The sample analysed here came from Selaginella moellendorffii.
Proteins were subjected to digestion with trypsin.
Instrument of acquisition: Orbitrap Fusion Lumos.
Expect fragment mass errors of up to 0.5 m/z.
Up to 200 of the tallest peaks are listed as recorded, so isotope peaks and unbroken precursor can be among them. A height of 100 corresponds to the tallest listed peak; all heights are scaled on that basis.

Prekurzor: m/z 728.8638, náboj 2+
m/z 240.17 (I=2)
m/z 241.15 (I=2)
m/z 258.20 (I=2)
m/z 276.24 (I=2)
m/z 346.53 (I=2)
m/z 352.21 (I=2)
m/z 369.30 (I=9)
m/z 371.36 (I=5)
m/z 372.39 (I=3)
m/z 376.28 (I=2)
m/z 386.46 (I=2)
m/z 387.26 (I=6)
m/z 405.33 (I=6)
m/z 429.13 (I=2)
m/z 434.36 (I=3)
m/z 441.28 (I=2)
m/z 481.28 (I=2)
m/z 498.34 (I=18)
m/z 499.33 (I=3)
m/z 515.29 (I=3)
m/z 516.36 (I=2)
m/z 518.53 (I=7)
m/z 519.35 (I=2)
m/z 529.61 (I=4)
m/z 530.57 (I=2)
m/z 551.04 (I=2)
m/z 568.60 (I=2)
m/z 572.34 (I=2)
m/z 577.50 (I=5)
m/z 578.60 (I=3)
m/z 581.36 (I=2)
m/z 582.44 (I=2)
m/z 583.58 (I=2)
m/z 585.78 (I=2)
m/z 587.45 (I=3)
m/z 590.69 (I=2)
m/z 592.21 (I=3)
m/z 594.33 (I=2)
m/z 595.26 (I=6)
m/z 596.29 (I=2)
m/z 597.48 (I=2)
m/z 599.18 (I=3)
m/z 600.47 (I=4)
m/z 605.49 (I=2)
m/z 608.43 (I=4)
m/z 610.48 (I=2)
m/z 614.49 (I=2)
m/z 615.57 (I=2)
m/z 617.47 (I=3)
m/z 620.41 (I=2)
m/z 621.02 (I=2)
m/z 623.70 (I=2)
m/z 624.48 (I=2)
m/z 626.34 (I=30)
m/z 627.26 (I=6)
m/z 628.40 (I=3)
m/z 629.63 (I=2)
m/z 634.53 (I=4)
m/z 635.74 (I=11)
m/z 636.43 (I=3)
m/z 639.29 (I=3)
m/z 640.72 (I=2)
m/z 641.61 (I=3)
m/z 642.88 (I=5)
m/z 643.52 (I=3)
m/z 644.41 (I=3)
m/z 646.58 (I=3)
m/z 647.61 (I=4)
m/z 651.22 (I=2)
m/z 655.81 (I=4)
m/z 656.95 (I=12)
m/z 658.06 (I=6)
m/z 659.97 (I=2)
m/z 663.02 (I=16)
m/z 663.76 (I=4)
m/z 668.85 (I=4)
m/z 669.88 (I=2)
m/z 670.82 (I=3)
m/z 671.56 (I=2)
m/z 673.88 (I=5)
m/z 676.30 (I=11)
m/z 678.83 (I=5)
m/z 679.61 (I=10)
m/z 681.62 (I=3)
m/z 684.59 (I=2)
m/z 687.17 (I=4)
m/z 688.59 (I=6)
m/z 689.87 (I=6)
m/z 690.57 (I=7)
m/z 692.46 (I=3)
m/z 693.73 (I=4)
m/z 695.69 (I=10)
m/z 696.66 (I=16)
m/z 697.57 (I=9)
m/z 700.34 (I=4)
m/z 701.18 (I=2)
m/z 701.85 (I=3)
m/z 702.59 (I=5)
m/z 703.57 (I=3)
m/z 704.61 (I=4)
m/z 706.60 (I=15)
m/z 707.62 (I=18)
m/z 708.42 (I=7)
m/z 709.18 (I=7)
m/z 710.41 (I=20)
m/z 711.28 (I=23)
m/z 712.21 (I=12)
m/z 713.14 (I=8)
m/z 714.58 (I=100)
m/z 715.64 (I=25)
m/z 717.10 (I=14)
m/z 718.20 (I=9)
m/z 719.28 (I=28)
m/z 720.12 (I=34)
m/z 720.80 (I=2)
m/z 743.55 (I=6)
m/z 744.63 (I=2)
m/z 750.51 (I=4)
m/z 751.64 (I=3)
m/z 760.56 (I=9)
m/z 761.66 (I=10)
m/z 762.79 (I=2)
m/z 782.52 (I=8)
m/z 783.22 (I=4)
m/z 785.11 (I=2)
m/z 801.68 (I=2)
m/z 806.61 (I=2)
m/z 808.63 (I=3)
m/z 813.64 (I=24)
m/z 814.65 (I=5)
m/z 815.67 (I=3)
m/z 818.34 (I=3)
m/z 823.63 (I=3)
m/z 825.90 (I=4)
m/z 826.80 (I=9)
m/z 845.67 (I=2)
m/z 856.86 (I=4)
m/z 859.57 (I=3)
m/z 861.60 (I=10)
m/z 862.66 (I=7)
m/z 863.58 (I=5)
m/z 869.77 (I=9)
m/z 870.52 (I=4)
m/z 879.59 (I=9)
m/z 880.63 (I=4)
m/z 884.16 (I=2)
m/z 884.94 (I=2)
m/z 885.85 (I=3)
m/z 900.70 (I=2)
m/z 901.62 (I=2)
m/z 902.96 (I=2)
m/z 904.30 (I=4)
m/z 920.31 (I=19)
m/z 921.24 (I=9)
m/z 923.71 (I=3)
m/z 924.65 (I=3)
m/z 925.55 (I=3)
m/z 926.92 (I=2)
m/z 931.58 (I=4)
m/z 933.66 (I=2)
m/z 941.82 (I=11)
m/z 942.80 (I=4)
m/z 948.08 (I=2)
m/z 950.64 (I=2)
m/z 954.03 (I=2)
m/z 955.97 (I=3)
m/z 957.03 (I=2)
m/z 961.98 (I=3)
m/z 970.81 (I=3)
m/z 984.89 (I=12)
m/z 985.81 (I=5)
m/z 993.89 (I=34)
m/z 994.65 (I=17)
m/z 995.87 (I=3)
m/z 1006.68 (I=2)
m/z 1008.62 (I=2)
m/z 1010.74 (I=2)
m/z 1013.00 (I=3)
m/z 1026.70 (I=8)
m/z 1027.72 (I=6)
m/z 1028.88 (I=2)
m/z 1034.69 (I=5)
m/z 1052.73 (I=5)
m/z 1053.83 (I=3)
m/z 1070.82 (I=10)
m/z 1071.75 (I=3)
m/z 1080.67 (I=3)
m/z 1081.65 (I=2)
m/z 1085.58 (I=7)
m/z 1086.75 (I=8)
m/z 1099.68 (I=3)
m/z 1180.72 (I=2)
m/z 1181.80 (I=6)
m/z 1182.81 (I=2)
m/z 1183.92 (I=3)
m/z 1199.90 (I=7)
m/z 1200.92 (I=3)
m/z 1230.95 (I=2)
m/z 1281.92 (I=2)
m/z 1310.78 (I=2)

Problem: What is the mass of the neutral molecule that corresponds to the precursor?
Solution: The m/z less the proton mass (1.00728), all multiplied by 2, is 1455.713 Da.

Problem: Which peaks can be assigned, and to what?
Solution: 276.24: y2 | 369.30: b3-18 | 405.33: y3 | 498.34: b4-18 | 518.53: y4 | 519.35: y4 iso1 | 617.47: y5 | 626.34: b5-18 | 644.41: b5 | 714.58: y6 | 715.64: y6 iso1 | 720.12: precursor-18^2 | 743.55: b6 | 744.63: b6 iso1 | 813.64: y7 | 814.65: y7 iso1 | 941.82: y8 | 942.80: y8 iso1 | 1034.69: b9-18 | 1070.82: y9 | 1071.75: y9 iso1

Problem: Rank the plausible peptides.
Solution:
1. EQEEQVPVIEEK: 99%

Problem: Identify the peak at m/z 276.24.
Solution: m/z 276.24 = y2; the last 2 residues (EK), charge 1+.

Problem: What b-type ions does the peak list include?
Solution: b5 and b6.